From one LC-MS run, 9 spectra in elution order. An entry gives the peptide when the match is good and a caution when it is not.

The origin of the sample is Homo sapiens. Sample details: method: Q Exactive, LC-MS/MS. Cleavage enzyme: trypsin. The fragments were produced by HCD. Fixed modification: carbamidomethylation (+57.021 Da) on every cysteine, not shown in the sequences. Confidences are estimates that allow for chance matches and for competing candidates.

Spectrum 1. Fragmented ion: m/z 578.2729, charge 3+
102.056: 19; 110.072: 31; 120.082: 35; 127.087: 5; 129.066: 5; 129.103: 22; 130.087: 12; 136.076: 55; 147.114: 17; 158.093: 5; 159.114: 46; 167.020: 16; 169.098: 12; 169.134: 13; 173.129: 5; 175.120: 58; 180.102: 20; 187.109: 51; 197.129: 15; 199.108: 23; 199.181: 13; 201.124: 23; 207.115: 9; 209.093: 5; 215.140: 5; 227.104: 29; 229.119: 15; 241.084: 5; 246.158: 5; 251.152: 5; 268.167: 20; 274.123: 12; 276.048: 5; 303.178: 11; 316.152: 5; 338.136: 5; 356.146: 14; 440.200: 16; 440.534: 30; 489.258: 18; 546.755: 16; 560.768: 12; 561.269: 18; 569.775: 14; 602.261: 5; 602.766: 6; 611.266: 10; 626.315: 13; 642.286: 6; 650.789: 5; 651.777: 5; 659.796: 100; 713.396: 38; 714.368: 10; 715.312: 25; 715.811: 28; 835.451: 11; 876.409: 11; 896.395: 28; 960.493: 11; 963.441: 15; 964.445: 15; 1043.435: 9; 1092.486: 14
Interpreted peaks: 175.120 -> y1 +R | 303.178 -> y2 +Q | 489.258 -> y3 +W | 626.315 -> y4 +H | 876.409 -> y6 +YS | 963.441 -> y7 +S | 1092.486 -> y8 +E | 546.755 -> y8++ | 611.266 -> y9++ +E | 659.796 -> y10++ +P | 187.109 -> b2 +VS | 715.811 -> b12++ | 158.093 -> y1-NH3 | 602.261 -> y9-H2O++ | 650.789 -> y10-H2O++ | 715.312 -> y11-H2O++ | 169.098 -> b2-H2O | 268.167 -> b3-H2O | 159.114 -> a2 | 199.108 -> int Q(+0.98)P-CO | 201.124 -> int VQ(+0.98)-CO | 227.104 -> int Q(+0.98)P | 229.119 -> int VQ(+0.98) | 316.152 -> int SVQ(+0.98) | 338.136 -> int SYS | 356.146 -> int Q(+0.98)PE | 102.056 -> imm(E) | 110.072 -> imm(H) | 136.076 -> imm(Y) | 602.766 -> y9-H2O++ 13C | 964.445 -> y7 13C
Call: VSVQ(+0.98)PEESYSHWQR
Confidence in the match: 98%
Formula: C76H109N21O26
Matched intensity: 62%

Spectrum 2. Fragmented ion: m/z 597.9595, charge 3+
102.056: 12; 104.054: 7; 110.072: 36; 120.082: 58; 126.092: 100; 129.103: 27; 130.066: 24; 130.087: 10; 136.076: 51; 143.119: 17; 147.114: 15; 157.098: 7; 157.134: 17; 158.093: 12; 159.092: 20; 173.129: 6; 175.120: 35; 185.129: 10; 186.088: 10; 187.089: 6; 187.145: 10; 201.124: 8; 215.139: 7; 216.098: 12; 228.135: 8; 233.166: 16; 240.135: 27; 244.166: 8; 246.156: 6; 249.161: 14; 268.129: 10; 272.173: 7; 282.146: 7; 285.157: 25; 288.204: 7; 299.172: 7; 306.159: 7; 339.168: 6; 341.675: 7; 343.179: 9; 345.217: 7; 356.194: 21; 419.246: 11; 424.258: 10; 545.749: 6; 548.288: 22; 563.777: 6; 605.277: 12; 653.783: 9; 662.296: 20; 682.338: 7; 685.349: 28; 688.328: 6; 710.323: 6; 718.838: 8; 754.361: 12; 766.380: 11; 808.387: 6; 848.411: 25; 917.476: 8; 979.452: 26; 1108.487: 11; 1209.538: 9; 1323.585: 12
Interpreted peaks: 175.120 -> y1 +R | 306.159 -> y2 +M | 419.246 -> y3 +I | 548.288 -> y4 +E | 685.349 -> y5 +H | 343.179 -> y5++ | 848.411 -> y6 +Y | 979.452 -> y7 +M | 1108.487 -> y8 +E | 1209.538 -> y9 +T | 605.277 -> y9++ | 1323.585 -> y10 +N | 662.296 -> y10++ | 718.838 -> y11++ +I | 754.361 -> y12++ +A | 285.157 -> b2 +(+42.01)-KN | 356.194 -> b3 +A | 158.093 -> y1-NH3 | 653.783 -> y10-NH3++ | 710.323 -> y11-NH3++ | 268.129 -> b2-NH3 | 339.168 -> b3-NH3 | 545.749 -> b9-NH3++ | 143.119 -> a1 | 157.134 -> int AI-CO | 185.129 -> int AI | 186.088 -> int NA | 216.098 -> int NT | 228.135 -> int IN | 299.172 -> int NAI | 102.056 -> imm(E) | 104.054 -> imm(M) | 110.072 -> imm(H) | 136.076 -> imm(Y)
Call: (+42.01)-KNAINTEMYHEIMR
Confidence in the match: 95%
Alternative assignments: K(+42.01)NAINTEMYHEIMR, probability 5%
Too few site-determining ions to place the modification firmly.
Formula: C76H122N22O24S2
Matched intensity: 54%

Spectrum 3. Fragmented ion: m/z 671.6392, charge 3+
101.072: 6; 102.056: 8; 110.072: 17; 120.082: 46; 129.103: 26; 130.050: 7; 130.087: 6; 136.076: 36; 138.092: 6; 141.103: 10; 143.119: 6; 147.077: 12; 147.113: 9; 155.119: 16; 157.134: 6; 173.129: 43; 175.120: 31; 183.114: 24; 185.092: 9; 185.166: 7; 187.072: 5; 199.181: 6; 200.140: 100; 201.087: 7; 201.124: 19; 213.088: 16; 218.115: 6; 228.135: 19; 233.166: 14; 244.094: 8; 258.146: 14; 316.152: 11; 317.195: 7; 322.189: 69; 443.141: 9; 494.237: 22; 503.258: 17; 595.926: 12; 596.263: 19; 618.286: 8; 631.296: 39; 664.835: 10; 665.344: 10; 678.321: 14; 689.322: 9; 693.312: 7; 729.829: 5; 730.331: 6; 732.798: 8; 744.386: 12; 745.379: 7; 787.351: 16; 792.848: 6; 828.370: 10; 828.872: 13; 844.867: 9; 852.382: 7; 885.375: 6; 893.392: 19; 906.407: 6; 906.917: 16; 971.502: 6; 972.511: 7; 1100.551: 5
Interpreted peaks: 175.120 -> y1 +R | 322.189 -> y2 +F | 494.237 -> y4 +GD | 631.296 -> y5 +H | 316.152 -> y5++ | 744.386 -> y6 +I | 971.502 -> y8 +NL | 1100.551 -> y9 +E | 730.331 -> y12++ +DN(+0.98)E | 787.351 -> y13++ +N | 844.867 -> y14++ +D | 893.392 -> y15++ +P | 595.926 -> y15+++ | 228.135 -> b2 +NL | 200.140 -> a2 | 185.092 -> int PD-CO | 213.088 -> int PD | 244.094 -> int EN | 102.056 -> imm(E) | 110.072 -> imm(H) | 120.082 -> imm(F) | 596.263 -> y15+++ 13C | 972.511 -> y8 13C
Call: NLPDNDN(+0.98)EENLIHGDFR
Confidence in the match: 70%
Alternative assignments: NLPDN(+0.98)DNEENLIHGDFR, probability 30%
Too few site-determining ions to place the modification firmly.

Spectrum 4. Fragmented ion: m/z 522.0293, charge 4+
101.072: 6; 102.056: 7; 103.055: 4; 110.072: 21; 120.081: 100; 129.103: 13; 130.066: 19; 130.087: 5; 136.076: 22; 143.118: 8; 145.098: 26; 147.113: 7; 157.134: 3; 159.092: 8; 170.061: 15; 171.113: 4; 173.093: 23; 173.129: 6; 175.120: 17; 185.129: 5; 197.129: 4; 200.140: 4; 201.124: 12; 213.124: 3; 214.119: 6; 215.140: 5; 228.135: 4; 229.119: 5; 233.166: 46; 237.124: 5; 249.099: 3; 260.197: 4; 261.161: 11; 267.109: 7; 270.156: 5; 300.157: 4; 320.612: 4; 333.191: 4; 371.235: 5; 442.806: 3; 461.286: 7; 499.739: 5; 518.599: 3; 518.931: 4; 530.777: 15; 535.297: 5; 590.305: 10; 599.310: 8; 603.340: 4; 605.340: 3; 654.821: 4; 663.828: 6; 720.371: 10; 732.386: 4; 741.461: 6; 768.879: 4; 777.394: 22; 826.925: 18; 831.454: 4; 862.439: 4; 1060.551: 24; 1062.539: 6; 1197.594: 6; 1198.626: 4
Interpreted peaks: 175.120 -> y1 +R | 333.191 -> y3 +AS | 461.286 -> y4 +K | 1060.551 -> y9 | 530.777 -> y9++ | 1197.594 -> y10 +H | 599.310 -> y10++ | 663.828 -> y11++ +E | 720.371 -> y12++ +L | 777.394 -> y13++ +N | 518.599 -> y13+++ | 826.925 -> y14++ +V | 862.439 -> y15++ +A | 261.161 -> b2 +FL | 590.305 -> y10-H2O++ | 654.821 -> y11-H2O++ | 768.879 -> y13-NH3++ | 233.166 -> a2 | 143.118 -> int AV-CO | 145.098 -> int TA-CO | 171.113 -> int AV | 173.093 -> int TA | 197.129 -> int LT-H2O | 200.140 -> int KA | 214.119 -> int VN | 215.140 -> int LT | 228.135 -> int NL | 249.099 -> int EH-H2O | 267.109 -> int EH | 102.056 -> imm(E) | 110.072 -> imm(H) | 120.081 -> imm(F) | 518.931 -> y13+++ 13C
Call: FLTAVNLEHPEMLEKASR
Confidence in the match: 99%
Formula: C92H149N25O28S
Matched intensity: 68%

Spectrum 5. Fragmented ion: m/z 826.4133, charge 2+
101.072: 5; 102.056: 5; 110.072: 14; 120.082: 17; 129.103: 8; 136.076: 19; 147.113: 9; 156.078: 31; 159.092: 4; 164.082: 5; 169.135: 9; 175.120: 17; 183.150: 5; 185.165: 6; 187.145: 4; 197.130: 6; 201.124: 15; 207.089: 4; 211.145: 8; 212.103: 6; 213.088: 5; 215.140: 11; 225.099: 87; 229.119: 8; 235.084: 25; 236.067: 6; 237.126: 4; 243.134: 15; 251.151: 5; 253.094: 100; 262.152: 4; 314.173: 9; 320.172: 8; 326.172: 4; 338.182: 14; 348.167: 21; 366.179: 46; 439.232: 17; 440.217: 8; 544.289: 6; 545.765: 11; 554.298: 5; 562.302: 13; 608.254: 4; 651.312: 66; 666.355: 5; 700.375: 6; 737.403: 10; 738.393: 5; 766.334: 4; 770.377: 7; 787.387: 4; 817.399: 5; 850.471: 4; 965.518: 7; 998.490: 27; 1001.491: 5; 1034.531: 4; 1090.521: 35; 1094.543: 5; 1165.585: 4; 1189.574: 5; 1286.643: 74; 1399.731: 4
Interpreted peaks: 175.120 -> y1 +R | 338.182 -> y2 +Y | 439.232 -> y3 +T | 651.312 -> y5 +PD | 766.334 -> y6 +D | 440.217 -> y7++ +L | 1090.521 -> y9 +PN | 545.765 -> y9++ | 1286.643 -> y11 +PV | 1399.731 -> y12 +L | 700.375 -> y12++ | 253.094 -> b2 +N(+0.98)H | 366.179 -> b3 +L | 562.302 -> b5 +PV | 320.172 -> y2-H2O | 235.084 -> b2-H2O | 236.067 -> b2-NH3 | 348.167 -> b3-H2O | 544.289 -> b5-H2O | 225.099 -> a2 | 817.399 -> prec-H2O++ | 169.135 -> int PV-CO | 183.150 -> int LP-CO | 197.130 -> int PV | 201.124 -> int LD-CO | 211.145 -> int LP | 212.103 -> int PN | 213.088 -> int DP | 229.119 -> int LD | 251.151 -> int HL | 326.172 -> int LDP | 110.072 -> imm(H) | 136.076 -> imm(Y)
Call: N(+0.98)HLPVPNLDPDTYR
Confidence in the match: 99%
Formula: C73H110N20O24
Matched intensity: 74%

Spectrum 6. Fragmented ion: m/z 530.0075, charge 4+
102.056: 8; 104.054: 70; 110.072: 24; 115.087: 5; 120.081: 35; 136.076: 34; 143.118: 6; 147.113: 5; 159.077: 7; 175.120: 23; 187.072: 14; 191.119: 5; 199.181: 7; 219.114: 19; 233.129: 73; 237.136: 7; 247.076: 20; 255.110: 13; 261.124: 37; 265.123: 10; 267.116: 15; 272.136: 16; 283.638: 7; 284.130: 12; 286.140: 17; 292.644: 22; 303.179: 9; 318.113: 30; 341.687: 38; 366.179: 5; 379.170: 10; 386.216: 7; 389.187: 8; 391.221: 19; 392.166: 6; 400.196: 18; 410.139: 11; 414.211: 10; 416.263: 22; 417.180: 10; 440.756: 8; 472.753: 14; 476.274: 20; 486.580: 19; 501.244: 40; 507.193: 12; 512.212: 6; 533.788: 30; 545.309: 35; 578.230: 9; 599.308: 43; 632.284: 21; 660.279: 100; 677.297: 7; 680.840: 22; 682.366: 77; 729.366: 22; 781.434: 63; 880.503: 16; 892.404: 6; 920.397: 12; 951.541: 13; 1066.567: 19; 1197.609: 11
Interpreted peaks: 175.120 -> y1 +R | 303.179 -> y2 +Q | 416.263 -> y3 +I | 545.309 -> y4 +E | 682.366 -> y5 +H | 341.687 -> y5++ | 781.434 -> y6 +V | 391.221 -> y6++ | 880.503 -> y7 +V | 440.756 -> y7++ | 951.541 -> y8 +A | 476.274 -> y8++ | 1066.567 -> y9 +D | 533.788 -> y9++ | 1197.609 -> y10 +M | 599.308 -> y10++ | 680.840 -> y11++ +Y | 729.366 -> y12++ +P | 486.580 -> y12+++ | 272.136 -> b2 +DR | 400.196 -> b3 +Q | 265.123 -> b4++ +E | 660.279 -> b5 +M | 379.170 -> b6++ +P | 920.397 -> b7 +Y | 255.110 -> b2-NH3 | 512.212 -> b4-NH3 | 632.284 -> a5 | 892.404 -> a7 | 159.077 -> int DA-CO | 187.072 -> int DA | 233.129 -> int PY-CO | 237.136 -> int VH | 247.076 -> int MD | 261.124 -> int PY | 286.140 -> int DAV | 318.113 -> int MDA | 366.179 -> int VHE | 392.166 -> int MPY | 410.139 -> int YMD | 414.211 -> int RQE | 417.180 -> int MDAV | 507.193 -> int PYMD | 578.230 -> int PYMDA | 677.297 -> int PYMDAV | 102.056 -> imm(E) | 104.054 -> imm(M) | 110.072 -> imm(H) | 136.076 -> imm(Y)
Call: DRQEMPYMDAVVHEIQR
Confidence in the match: 99%
Formula: C89H141N27O29S2
Matched intensity: 84%

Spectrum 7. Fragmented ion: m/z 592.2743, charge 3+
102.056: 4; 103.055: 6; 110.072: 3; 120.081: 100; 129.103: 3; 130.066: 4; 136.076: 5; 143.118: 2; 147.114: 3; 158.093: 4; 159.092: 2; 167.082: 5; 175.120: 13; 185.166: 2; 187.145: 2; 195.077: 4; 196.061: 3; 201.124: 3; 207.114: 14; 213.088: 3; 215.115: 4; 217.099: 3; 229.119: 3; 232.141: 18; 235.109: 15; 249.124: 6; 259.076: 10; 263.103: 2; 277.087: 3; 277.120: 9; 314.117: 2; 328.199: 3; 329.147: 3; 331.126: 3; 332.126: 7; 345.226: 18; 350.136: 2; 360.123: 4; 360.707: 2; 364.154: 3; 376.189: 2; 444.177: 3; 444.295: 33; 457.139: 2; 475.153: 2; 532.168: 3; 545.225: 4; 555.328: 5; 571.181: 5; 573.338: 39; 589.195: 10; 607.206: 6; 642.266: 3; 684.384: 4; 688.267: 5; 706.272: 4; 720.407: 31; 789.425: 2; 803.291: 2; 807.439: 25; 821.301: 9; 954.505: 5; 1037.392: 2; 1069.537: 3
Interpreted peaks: 175.120 -> y1 +R | 232.141 -> y2 +G | 345.226 -> y3 +I | 444.295 -> y4 +V | 573.338 -> y5 +E | 720.407 -> y6 +F | 360.707 -> y6++ | 807.439 -> y7 +S | 954.505 -> y8 +F | 1069.537 -> y9 +D | 277.087 -> b2 +EM(+15.99) | 607.206 -> b6 | 706.272 -> b7 +V | 821.301 -> b8 +D | 158.093 -> y1-NH3 | 215.115 -> y2-NH3 | 328.199 -> y3-NH3 | 555.328 -> y5-H2O | 789.425 -> y7-H2O | 213.088 -> b2-CH4SO | 259.076 -> b2-H2O | 360.123 -> b3-H2O | 475.153 -> b4-H2O | 532.168 -> b5-H2O | 589.195 -> b6-H2O | 688.267 -> b7-H2O | 803.291 -> b8-H2O | 1037.392 -> b10-H2O | 102.056 -> a1 | 350.136 -> a3 | 201.124 -> int EV-CO | 207.114 -> int FS-CO | 217.099 -> int FS-H2O | 229.119 -> int EV | 235.109 -> int FS | 249.124 -> int FE-CO | 263.103 -> int DF | 277.120 -> int FE | 329.147 -> int DGGV | 331.126 -> int TDGG | 364.154 -> int SFE | 376.189 -> int FEV | 120.081 -> imm(F)
Call: EM(+15.99)TDGGVDFSFEVIGR
Confidence in the match: 99%
Formula: C76H115N19O28S
Matched intensity: 86%

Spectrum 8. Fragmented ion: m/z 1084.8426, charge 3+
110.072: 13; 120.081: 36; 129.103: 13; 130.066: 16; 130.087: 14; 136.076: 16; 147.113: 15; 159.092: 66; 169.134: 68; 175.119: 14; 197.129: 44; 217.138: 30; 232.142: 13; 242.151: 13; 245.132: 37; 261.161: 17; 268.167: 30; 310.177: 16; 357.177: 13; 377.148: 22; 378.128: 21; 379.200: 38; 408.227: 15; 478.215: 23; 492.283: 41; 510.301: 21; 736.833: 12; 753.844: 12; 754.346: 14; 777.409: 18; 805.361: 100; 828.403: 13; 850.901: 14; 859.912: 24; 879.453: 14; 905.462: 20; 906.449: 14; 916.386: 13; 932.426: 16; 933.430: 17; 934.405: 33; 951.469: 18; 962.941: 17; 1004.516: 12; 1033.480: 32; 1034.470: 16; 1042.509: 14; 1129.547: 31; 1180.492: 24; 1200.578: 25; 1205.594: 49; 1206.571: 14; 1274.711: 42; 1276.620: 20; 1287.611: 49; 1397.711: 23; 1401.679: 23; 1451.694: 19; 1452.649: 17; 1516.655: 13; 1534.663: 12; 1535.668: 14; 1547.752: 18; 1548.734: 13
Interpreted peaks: 147.113 -> y1 +K | 478.215 -> y4 +SED | 805.361 -> y7 +PTE | 934.405 -> y8 +E | 1033.480 -> y9 +V | 1180.492 -> y10 +M(+15.99) | 859.912 -> y16++ | 242.151 -> b2 +LQ | 357.177 -> b3 +D | 932.426 -> b8 | 1534.663 -> b13 | 129.103 -> y1-H2O | 130.087 -> y1-NH3 | 916.386 -> y8-H2O | 850.901 -> y16-H2O++ | 1516.655 -> b13-H2O | 268.167 -> int PVA | 110.072 -> imm(H) | 120.081 -> imm(F) | 136.076 -> imm(Y) | 159.092 -> imm(W) | 933.430 -> b8 13C | 1535.668 -> b13 13C
Call: LQDYGFHAPTMSWPVAGTLM(+15.99)VEPTESEDK
Confidence in the match: 90%
Formula: C144H214N34O48S2
Matched intensity: 37%

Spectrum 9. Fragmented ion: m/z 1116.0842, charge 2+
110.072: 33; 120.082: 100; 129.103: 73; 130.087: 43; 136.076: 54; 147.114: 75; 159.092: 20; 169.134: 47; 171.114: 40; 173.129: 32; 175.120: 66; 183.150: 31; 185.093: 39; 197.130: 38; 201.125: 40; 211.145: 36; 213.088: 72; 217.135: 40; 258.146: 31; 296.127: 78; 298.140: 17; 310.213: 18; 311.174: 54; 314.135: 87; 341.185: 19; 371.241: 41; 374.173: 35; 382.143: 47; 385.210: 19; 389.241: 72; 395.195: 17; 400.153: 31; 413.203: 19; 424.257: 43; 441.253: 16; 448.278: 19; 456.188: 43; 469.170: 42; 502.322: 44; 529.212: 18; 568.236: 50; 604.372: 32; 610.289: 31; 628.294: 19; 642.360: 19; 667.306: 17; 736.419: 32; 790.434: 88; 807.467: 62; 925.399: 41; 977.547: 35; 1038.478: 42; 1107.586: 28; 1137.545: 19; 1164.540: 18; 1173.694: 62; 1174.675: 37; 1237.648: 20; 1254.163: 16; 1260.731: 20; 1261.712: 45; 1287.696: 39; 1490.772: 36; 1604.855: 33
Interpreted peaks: 147.114 -> y1 +K | 389.241 -> y3 +LE | 502.322 -> y4 +I | 736.419 -> y6 +AY | 807.467 -> y7 +A | 977.547 -> y9 +GL | 1173.694 -> y11 +PV | 1260.731 -> y12 +S | 1490.772 -> y14 +N(+0.98)D | 213.088 -> b2 +PD | 314.135 -> b3 +T | 413.203 -> b4 +V | 628.294 -> b7 +GSA | 129.103 -> y1-H2O | 130.087 -> y1-NH3 | 258.146 -> y2-H2O | 790.434 -> y7-NH3 | 296.127 -> b3-H2O | 395.195 -> b4-H2O | 610.289 -> b7-H2O | 185.093 -> a2 | 385.210 -> a4 | 169.134 -> int PV-CO | 171.114 -> int GL | 173.129 -> int TV-CO | 197.130 -> int PV | 201.125 -> int TV | 341.185 -> int SPVG | 136.076 -> imm(Y)
Call: PDTVGSALN(+0.98)DSPVGLAAYILEK
Confidence in the match: 99%
Formula: C99H159N23O35
Matched intensity: 52%